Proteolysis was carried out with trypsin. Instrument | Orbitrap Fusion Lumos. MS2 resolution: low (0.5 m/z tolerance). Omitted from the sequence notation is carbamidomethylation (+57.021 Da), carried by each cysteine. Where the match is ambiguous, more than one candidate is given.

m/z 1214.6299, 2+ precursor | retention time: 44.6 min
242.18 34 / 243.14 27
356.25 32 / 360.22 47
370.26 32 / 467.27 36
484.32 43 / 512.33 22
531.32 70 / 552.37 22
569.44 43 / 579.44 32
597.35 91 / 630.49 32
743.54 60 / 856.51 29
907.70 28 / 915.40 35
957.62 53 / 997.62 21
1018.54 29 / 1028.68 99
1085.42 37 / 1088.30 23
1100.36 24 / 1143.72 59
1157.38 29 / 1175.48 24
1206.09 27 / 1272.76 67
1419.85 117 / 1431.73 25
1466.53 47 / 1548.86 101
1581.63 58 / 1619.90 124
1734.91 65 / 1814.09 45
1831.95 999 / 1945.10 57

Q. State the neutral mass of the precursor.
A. Neutral mass = 2 × (m/z − 1.00728) = 2427.245 Da.

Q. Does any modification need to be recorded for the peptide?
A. No, none.

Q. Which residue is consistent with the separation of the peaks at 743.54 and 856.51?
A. Spacing 112.97 -> leucine or isoleucine (L/I), residue mass 113.08.

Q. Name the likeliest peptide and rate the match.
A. LQQNLPDAEFEDATLLVGWIR (99%)

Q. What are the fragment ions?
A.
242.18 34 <b2> / 243.14 27 <unassigned>
356.25 32 <unassigned> / 360.22 47 <unassigned>
370.26 32 <b3> / 467.27 36 <b4-17>
484.32 43 <b4> / 512.33 22 <unassigned>
531.32 70 <y4> / 552.37 22 <unassigned>
569.44 43 <a5> / 579.44 32 <b5-18>
597.35 91 <b5> / 630.49 32 <y5>
743.54 60 <y6> / 856.51 29 <y7>
907.70 28 <y16-18^2+> / 915.40 35 <unassigned>
957.62 53 <y8> / 997.62 21 <unassigned>
1018.54 29 <unassigned> / 1028.68 99 <y9>
1085.42 37 <unassigned> / 1088.30 23 <unassigned>
1100.36 24 <unassigned> / 1143.72 59 <y10>
1157.38 29 <unassigned> / 1175.48 24 <unassigned>
1206.09 27 <unassigned> / 1272.76 67 <y11>
1419.85 117 <y12> / 1431.73 25 <unassigned>
1466.53 47 <unassigned> / 1548.86 101 <y13>
1581.63 58 <unassigned> / 1619.90 124 <y14>
1734.91 65 <y15> / 1814.09 45 <y16-18>
1831.95 999 <y16> / 1945.10 57 <y17>

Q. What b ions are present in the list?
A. b2, b3, b4 and b5.